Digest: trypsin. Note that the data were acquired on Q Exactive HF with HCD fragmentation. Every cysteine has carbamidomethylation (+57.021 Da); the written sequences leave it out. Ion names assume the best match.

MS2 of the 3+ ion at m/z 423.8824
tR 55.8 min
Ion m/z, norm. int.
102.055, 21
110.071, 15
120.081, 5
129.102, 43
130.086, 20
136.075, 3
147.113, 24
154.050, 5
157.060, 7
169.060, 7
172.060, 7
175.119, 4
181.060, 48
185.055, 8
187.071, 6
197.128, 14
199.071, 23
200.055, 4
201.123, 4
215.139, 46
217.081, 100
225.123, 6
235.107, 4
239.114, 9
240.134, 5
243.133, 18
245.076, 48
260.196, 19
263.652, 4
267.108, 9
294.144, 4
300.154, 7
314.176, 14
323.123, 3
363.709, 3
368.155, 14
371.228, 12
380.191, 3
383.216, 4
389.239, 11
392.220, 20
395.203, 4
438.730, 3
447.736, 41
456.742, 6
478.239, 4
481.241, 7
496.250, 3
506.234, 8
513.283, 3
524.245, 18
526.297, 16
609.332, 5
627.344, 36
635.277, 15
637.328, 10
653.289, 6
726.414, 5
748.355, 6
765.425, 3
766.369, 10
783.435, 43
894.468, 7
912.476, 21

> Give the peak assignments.
147.113: y1+ +K, 260.196: y2+ +L, 389.239: y3+ +E, 526.297: y4+ +H, 263.652: y4++, 627.344: y5+ +T, 314.176: y5++, 726.414: y6+ +V, 363.709: y6++, 783.435: y7+ +G, 392.220: y7++, 912.476: y8+ +E, 456.742: y8++, 513.283: y9++ +L, 245.076: b2+ +DE, 129.102: y1-H2O+, 130.086: y1-NH3+, 371.228: y3-H2O+, 609.332: y5-H2O+, 765.425: y7-H2O+, 383.216: y7-H2O++, 894.468: y8-H2O+, 447.736: y8-H2O++, 217.081: a2+, 169.060: internal EG-H2O, 187.071: internal EG, 201.123: internal VT, 215.139: internal EL-CO, 225.123: internal EL-H2O, 239.114: internal TH, 243.133: internal EL, 267.108: internal HE, 300.154: internal LEG, 368.155: internal THE, 380.191: internal HEL, 395.203: internal GVTH, 481.241: internal THEL, 102.055: imm. E, 110.071: imm. H

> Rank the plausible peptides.
#1 DELEGVTHELK - 99%

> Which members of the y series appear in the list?
y1, y2, y3, y4, y5, y6, y7, y8 and y9.

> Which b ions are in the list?
b2.

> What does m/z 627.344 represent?
Peak at m/z 627.344, assigned y5+: the last 5 residues (THELK), charge 1+.